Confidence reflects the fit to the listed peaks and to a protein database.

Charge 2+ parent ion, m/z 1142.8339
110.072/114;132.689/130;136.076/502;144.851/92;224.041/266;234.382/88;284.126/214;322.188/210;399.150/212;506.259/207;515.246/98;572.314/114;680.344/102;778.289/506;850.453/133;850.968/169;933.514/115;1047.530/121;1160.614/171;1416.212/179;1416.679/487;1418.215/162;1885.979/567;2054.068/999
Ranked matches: no peptide assigned

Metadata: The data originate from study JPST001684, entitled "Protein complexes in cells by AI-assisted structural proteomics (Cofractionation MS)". Species: Bacillus subtilis subsp. subtilis str. 168. Experimental condition: strain: 168. Enzymatic digestion was performed using trypsin. Instrument: Q Exactive.